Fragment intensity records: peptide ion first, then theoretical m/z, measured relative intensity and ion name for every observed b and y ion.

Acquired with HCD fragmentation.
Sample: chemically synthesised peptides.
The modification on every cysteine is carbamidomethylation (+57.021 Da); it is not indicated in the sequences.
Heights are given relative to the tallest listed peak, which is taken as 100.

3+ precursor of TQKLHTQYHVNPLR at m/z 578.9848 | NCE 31
175.119: 17 y1
230.114: 45 b2
358.208: 6 b3
368.217: 15 y6++
385.256: 18 y3
419.233: 3 b7++
449.748: 8 y7++
471.293: 14 b4
499.299: 42 y4
500.764: 3 b8++
513.778: 4 y8++
564.301: 36 y9++
569.294: 21 b9++
598.367: 45 y5
608.352: 8 b5
618.828: 8 b10++
632.831: 80 y10++
675.849: 8 b11++
689.373: 56 y11++
709.399: 2 b6
724.376: 2 b12++
735.426: 23 y6
753.420: 100 y12++
780.918: 1 b13++
817.450: 2 y13++
837.458: 2 b7
898.489: 14 y7
1000.521: 4 b8
1026.548: 12 y8
1127.596: 15 y9
1137.580: 1 b9
1264.655: 2 y10

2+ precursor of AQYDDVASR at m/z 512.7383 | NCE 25
175.119: 1 y1
200.103: 61 b2
262.151: 3 y2
331.659: 1 y6++
333.188: 8 y3
363.166: 4 b3
413.190: 3 y7++
432.257: 6 y4
477.220: 4 y8++
478.193: 1 b4
547.283: 10 y5
593.220: 1 b5
662.310: 23 y6
692.289: 1 b6
763.326: 1 b7
825.374: 100 y7
850.358: 1 b8
953.432: 1 y8

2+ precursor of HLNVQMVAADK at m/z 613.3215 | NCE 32
147.113: 28 y1
251.150: 100 b2
262.140: 36 y2
296.664: 6 b5++
333.177: 27 y3
362.184: 8 b6++
365.193: 12 b3
404.214: 40 y4
411.718: 11 b7++
447.237: 3 b8++
464.262: 14 b4
503.282: 17 y5
592.320: 25 b5
634.323: 15 y6
723.361: 34 b6
762.381: 14 y7
822.429: 22 b7
861.450: 16 y8
893.466: 15 b8
964.503: 9 b9
975.493: 75 y9
1079.530: 9 b10
1088.577: 34 y10

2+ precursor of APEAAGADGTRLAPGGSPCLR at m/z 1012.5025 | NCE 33
169.097: 1 b2
175.119: 10 y1
288.203: 1 y2
298.140: 5 b3
369.177: 4 b4
440.214: 1 b5
545.286: 3 y4
671.356: 100 y13++
683.299: 7 b8
689.340: 1 y6
728.870: 3 y14++
828.418: 1 y17++
843.414: 13 y8
863.936: 22 y18++
914.451: 6 y9
928.458: 8 y19++
976.984: 1 y20++
997.470: 7 b11
1027.535: 7 y10
1181.591: 6 b13
1341.706: 4 y13
1479.719: 3 b17

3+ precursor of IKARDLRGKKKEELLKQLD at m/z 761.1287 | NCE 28
134.045: 11 y1
247.129: 12 y2
375.187: 17 y3
427.272: 3 b7++
503.282: 15 y4
583.878: 3 b10++
584.352: 67 b5
647.925: 5 b11++
712.446: 8 b12++
776.968: 10 b13++
833.510: 13 b14++
849.517: 47 y14++
890.052: 57 b15++
954.099: 100 b16++
1018.129: 10 b17++

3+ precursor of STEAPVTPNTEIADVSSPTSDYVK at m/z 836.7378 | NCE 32
147.113: 18 y1
189.087: 40 b2
318.130: 29 b3
389.167: 18 b4
405.206: 35 y7++
585.288: 17 b6
611.304: 14 y5
712.351: 11 y6
809.404: 96 y7
896.436: 51 y8
897.431: 22 b9
983.468: 100 y9
1082.536: 17 y10
1197.563: 24 y11
1268.600: 24 y12

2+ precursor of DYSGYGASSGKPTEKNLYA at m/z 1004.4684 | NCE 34
253.118: 40 y2
279.098: 100 b2
366.130: 30 b3
366.202: 3 y3
423.151: 50 b4
586.214: 18 b5
608.340: 17 y5
643.236: 21 b6
711.865: 6 y14++
714.273: 19 b7
764.849: 6 b15++
801.305: 5 b8
821.871: 28 b16++
865.423: 9 y17++
878.413: 12 b17++
935.483: 42 y8
946.955: 3 y18++
959.945: 3 b18++
1063.578: 4 y9
1120.600: 8 y10
1207.632: 11 y11
1294.664: 13 y12
1422.722: 12 y14

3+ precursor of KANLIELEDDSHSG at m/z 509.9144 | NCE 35
163.071: 15 y2
200.139: 9 b2
270.679: 7 b5++
300.130: 38 y3
309.112: 2 y6++
335.200: 3 b6++
387.162: 33 y4
427.266: 100 b4
430.175: 2 y8++
502.189: 25 y5
540.350: 45 b5
571.290: 2 b10++
617.216: 56 y6
669.393: 67 b6
746.259: 37 y7
782.477: 15 b7
859.343: 12 y8
988.385: 6 y9

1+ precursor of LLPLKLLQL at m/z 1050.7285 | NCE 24
324.228: 2 b3
437.312: 5 b4
565.407: 22 b5
614.424: 10 y5
678.491: 59 b6
791.575: 100 b7
824.560: 62 y7
919.634: 87 b8
937.644: 2 y8

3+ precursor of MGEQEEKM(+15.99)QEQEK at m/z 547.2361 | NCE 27
147.113: 2 y1
189.069: 6 b2
276.155: 1 y2
318.112: 3 b3
404.214: 1 y3
404.679: 1 y6++
446.170: 1 b4
468.726: 2 y7++
533.248: 6 y8++
533.257: 6 y4
575.213: 1 b5
597.769: 5 y9++
618.747: 1 b10++
661.315: 2 y5
661.798: 11 y10++
682.776: 1 b11++
726.320: 13 y11++
747.298: 1 b12++
754.830: 100 y12++
808.351: 3 y6
936.445: 1 y7
1065.488: 1 y8